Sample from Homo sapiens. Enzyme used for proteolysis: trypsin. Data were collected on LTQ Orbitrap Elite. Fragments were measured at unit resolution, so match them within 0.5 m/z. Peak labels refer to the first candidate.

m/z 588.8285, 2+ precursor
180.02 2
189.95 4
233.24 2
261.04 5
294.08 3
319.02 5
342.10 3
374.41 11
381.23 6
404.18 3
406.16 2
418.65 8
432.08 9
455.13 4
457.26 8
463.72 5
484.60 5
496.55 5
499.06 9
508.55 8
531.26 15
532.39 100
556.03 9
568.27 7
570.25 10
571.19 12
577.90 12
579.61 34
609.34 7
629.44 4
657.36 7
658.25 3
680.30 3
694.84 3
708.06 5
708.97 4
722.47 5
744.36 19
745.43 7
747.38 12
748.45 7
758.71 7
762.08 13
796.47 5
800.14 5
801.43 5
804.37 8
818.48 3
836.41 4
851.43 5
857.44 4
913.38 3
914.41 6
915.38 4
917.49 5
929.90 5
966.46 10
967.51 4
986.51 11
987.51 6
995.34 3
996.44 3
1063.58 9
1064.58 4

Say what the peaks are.
532.39 [y9(2+)] | 579.61 [precursor-H2O(2+)] | 966.46 [y8] | 1063.58 [y9] | 568.27 [b5] | 609.34 [y5] | 381.23 [y3] | 796.47 [b7] | 722.47 [y6] | 851.43 [y7] | 967.51 [y8 iso1] | 1064.58 [y9 iso1] | 455.13 [b4] | 233.24 [y2-NH3]

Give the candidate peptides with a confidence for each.
1) IPDEIIDMVK[Label:2H(4)] - secure

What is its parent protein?
U6 snRNA-associated Sm-like protein LSm4 (LSM4, Q9Y4Z0), residues 71 to 80.

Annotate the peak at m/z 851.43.
Ion: y7. m/z: 851.43. Corresponds to the last 7 residues (EIIDMVK), charge 1+.

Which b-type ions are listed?
b4, b5 and b7.

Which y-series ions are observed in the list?
y3, y5, y6, y7, y8 and y9.